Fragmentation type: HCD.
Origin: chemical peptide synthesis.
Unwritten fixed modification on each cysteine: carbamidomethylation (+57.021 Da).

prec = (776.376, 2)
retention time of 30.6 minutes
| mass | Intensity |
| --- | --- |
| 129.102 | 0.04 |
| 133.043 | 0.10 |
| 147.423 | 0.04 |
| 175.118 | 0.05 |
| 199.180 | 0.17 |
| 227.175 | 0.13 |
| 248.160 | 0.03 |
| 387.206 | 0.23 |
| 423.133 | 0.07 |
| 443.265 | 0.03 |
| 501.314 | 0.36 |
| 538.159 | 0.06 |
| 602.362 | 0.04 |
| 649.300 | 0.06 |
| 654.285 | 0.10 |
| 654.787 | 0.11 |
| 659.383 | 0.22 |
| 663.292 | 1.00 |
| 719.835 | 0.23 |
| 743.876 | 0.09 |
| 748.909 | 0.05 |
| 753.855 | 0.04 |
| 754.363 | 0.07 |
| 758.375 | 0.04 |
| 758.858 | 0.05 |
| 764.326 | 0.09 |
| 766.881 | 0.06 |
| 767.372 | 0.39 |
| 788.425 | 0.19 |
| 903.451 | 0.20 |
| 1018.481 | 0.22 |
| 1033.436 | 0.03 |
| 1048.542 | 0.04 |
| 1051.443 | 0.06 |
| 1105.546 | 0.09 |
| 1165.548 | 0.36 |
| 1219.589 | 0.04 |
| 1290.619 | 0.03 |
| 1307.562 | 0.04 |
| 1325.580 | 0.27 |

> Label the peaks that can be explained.
m/z 248.160: y2 +TK
m/z 501.314: y4 +PR
m/z 602.362: y5 +T
m/z 659.383: y6 +G
m/z 788.425: y7 +E
m/z 903.451: y8 +D
m/z 1018.481: y9 +D
m/z 1165.548: y10 +F
m/z 1325.580: y11 +C
m/z 663.292: y11++
m/z 719.835: y12++ +L
m/z 227.175: b2 +LL
m/z 387.206: b3 +C
m/z 649.300: b5 +FD
m/z 764.326: b6 +D
m/z 1051.443: b9 +EGT
m/z 129.102: y1-H2O
m/z 1307.562: y11-H2O
m/z 654.285: y11-H2O++
m/z 1033.436: b9-H2O
m/z 199.180: a2
m/z 767.372: precursor-H2O++
m/z 423.133: int CFD
m/z 538.159: int CFDD
m/z 133.043: imm(C(cam))
m/z 654.787: y11-H2O++ M+1

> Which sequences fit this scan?
LLCFDDEGTPRTK (0.99)

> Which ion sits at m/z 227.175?
At m/z 227.175 the ion is b2, which denotes the first 2 residues (LL), charge 1+.